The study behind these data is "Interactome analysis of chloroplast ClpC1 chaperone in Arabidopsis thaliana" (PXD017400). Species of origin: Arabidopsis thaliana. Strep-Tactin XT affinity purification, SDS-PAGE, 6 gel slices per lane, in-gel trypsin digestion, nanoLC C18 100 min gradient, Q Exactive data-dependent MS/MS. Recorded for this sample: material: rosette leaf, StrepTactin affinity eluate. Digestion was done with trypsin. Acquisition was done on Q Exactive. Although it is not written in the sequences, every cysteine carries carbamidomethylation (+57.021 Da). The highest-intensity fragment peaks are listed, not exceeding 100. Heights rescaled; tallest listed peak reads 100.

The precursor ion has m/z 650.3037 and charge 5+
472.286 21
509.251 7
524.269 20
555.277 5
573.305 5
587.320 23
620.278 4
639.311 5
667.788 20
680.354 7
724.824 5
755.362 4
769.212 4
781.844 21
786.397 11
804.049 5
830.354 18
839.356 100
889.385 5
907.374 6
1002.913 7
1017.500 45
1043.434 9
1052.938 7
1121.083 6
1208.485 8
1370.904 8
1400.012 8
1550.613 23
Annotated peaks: y4 = 472.286 | y5 +D = 587.320 | y9 = 1017.500 | y9^2 = 509.251 | y10^2 +K = 573.305 | y12^2 +DV = 680.354 | y14^3 +PN = 524.269 | b10^2 = 667.788 | b12^2 +ID = 781.844 | b13^2 +D = 839.356 | b13-18^2 = 830.354 | b17-17^2 = 1043.434
Possible identities:
1. KPEDWDDREYIDDPNDVKPEGFDSIPR (90%)
Mods: none; Error: +2.4 ppm; Share of listed intensity explained: 71%; Backbone bonds with an ion: 8 of 26; Precursor neutral mass: 3246.482 Da; Residues the ladder does not order: K1-Y10, I11-D12, P14-N15, D16-V17, P19-F22, S24-R27